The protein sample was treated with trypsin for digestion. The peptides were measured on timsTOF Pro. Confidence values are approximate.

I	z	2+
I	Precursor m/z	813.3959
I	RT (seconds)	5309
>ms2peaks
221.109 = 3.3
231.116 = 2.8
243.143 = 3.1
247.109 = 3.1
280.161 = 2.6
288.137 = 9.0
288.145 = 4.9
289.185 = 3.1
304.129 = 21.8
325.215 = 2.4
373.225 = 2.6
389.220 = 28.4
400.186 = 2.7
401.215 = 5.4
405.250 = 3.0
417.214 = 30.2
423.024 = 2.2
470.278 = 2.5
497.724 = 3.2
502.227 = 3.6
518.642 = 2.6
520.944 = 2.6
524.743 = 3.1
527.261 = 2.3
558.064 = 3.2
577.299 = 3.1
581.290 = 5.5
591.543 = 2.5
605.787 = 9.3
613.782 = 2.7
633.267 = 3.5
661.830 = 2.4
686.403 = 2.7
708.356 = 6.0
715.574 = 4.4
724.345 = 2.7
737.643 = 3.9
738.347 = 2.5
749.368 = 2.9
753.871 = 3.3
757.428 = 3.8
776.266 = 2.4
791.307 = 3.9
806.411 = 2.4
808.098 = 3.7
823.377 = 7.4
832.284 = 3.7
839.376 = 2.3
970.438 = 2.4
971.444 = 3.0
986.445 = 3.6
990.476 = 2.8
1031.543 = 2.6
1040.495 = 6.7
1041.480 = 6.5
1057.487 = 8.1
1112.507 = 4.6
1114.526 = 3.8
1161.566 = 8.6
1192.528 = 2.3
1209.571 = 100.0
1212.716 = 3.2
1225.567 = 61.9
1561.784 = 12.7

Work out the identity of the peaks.
y6 = 708.356, y7 = 823.377, y8 = 970.438, y9 = 1041.480, y10 = 1112.507, y11 = 1209.571, y12^2+ = 661.830, b2 = 247.109, b3 = 304.129, b4 = 417.214, y11-NH3 = 1192.528, a4 = 389.220, int PAAFD = 502.227, int PAAFDM = 633.267

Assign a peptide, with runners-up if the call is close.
{"M[Oxidation]VGIPAAFDMMLTGR": 0.99}

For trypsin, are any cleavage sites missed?
Count: 0.